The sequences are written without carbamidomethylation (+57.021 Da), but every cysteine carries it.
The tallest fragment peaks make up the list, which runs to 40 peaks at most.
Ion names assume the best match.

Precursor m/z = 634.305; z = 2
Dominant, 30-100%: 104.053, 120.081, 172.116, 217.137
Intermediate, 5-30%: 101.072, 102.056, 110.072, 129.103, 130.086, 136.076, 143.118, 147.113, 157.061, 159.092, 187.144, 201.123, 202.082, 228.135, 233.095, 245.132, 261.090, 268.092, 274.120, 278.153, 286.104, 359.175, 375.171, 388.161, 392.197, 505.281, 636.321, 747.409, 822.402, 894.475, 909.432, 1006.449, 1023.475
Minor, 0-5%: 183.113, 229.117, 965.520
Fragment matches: 217.137 is a2; 104.053 is immonium M; 245.132 is b2; 147.113 is y1; 636.321 is y5; 1023.475 is y8; 392.197 is y3; 505.281 is y4; 159.092 is immonium W; 129.103 is y1-H2O; 359.175 is b3; 130.086 is y1-NH3; 388.161 is int(NSW); 228.135 is int(LN); 909.432 is y7; 822.402 is y6; 278.153 is y2; 274.120 is int(SW); 375.171 is y3-NH3; 202.082 is int(NS); 1006.449 is y8-NH3
Assignment: MLNSWMLNMK 99%
Modifications: none; Formula: C55H90N14O14S3; Intensity explained: 69%; Cleavages seen: 8 of 9; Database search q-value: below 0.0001; Precursor neutral mass: 1266.595 Da

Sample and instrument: Protein digestion was performed with trypsin. Fragmentation mode: HCD.